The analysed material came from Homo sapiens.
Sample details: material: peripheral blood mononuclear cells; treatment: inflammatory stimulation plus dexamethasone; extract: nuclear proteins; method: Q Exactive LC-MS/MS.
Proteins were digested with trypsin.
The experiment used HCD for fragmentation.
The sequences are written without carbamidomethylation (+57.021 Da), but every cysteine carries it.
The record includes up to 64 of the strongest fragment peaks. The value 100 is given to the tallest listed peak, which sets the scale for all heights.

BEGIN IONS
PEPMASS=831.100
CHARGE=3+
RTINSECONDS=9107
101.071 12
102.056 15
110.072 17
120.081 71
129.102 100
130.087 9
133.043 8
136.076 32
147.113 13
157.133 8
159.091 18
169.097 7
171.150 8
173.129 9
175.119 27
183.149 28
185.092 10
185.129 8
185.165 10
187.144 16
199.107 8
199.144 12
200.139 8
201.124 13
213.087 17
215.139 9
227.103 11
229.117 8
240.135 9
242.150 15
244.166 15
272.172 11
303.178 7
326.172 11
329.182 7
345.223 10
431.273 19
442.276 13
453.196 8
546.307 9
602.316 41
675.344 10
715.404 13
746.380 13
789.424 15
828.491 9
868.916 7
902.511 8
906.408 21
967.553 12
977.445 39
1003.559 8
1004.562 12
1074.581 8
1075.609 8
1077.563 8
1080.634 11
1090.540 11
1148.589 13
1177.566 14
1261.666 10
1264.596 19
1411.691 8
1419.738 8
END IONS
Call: KVVVIDTPDLFSSIACAEDKQR
Est. probability: 99%
Modified residues: only the fixed ones; Elemental formula: C108H179N29O36S; Bond coverage: 14 of 21; From protein: GTPase IMAP family member 8 (GIMAP8, Q8ND71); Species: Homo sapiens; Order taken from the database: K1-T7, P8-D9
Fragment matches: 175.12 y1, 303.18 y2, 431.27 y3, 546.31 y4, 675.34 y5, 746.38 y6, 906.41 y7, 977.45 y8, 1090.54 y9, 1177.57 y10, 1264.60 y11, 868.92 y15++, 967.55 b9, 1080.63 b10, 326.17 int(PDL), 101.07 imm(Q), 102.06 imm(E), 120.08 imm(F), 133.04 imm(C(cam))
Further peaks fit a co-eluting peptide: IQSAIACTNIFPLGR/2 at m/z 830.95, with 242.15 b2, 329.18 b3, 345.22 y3, 442.28 y4, 1148.59 y10, 1261.67 y11, 1419.74 y13